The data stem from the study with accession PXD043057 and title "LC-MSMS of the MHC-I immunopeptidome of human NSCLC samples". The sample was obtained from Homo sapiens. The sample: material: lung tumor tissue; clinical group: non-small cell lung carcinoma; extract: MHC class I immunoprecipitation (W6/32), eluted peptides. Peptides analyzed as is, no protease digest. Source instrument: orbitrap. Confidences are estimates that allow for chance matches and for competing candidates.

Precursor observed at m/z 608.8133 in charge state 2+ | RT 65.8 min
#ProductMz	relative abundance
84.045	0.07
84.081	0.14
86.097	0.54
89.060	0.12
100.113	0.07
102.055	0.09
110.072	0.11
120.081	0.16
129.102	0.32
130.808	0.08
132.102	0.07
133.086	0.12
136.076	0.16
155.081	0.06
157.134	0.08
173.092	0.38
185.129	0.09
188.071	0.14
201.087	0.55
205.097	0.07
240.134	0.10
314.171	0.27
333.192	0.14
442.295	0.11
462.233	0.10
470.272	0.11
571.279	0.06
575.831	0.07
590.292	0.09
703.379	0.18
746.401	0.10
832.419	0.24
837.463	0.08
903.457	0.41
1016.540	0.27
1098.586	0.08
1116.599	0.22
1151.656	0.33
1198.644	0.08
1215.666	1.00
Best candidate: AELAEIQEKW (prob. 99%)
Molecular formula: C55H85N13O18 | Calculated monoisotopic mass: 1215.6136 Da | Mass error: -1.2 ppm | Share of listed intensity explained: 50% | Backbone bonds with an ion: 8 of 9 | Source protein: Nesprin-1 (SYNE1, Q8NF91) | Location: 7645-7654 | Taxon: Homo sapiens | Neutral mass: 1215.612 Da | Stretches of unproven order: A1-E2
Fragment ions: 84.045 = immonium E-H2O; 84.081 = immonium K-NH3; 86.097 = immonium L/I; 102.055 = immonium E; 157.134 = internal LA-CO; 173.092 = a2; 185.129 = internal LA; 201.087 = b2; 205.097 = y1; 314.171 = b3; 333.192 = y2; 462.233 = y3; 590.292 = y4; 703.379 = y5; 832.419 = y6; 903.457 = y7; 1016.540 = y8